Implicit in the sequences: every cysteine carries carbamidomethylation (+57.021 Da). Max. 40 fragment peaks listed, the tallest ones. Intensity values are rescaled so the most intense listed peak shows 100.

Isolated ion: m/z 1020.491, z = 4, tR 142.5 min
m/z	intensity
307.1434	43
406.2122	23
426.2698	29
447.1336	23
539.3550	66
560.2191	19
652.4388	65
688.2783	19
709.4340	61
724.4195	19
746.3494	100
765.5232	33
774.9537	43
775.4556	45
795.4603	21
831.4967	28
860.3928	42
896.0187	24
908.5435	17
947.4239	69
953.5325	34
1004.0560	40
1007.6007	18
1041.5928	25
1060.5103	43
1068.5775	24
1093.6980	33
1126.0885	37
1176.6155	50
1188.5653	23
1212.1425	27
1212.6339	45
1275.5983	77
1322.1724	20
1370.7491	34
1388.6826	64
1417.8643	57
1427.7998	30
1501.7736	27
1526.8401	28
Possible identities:
  SDEDLGAGDQGLMFGYATDETDELMPLTVVLAHGLNKR [strong, 90%]
Modified residues: none
Calculated monoisotopic mass: 4077.9300 Da
Intensity explained: 44%
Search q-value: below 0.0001
Taxon: Nematostella vectensis
Measured neutral mass: 4077.935 Da
Order not shown by the fragments: S1-D4, G6-A7, G8-F14, G15-Y16, P26-V29, H33-R38
What each peak is: 724.4195 = y6; 795.4603 = y7; 908.5435 = y8; 1007.6007 = y9; 1417.8643 = y13; 709.4340 = y13^2+; 774.9537 = y14^2+; 831.4967 = y15^2+; 896.0187 = y16^2+; 953.5325 = y17^2+; 1004.0560 = y18^2+; 1068.5775 = y19^2+; 1126.0885 = y20^2+; 1176.6155 = y21^2+; 1212.1425 = y22^2+; 1322.1724 = y24^2+; 447.1336 = b4; 560.2191 = b5; 688.2783 = b7; 775.4556 = y14^2+ M+1; 1212.6339 = y22^2+ M+1
Further peaks fit a co-eluting peptide: AIIQLILSQLSNPDQVCK (2+), giving 307.1434 = y2; 406.2122 = y3; 426.2698 = b4; 539.3550 = b5; 652.4388 = b6; 746.3494 = y6; 765.5232 = b7; 860.3928 = y7; 947.4239 = y8; 1060.5103 = y9; 1093.6980 = b10; 1188.5653 = y10; 1275.5983 = y11; 1388.6826 = y12; 1501.7736 = y13

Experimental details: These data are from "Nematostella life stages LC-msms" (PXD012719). The material is from Nematostella vectensis. Proteolysis was carried out with trypsin. Spectra were recorded on Q Exactive using HCD fragmentation.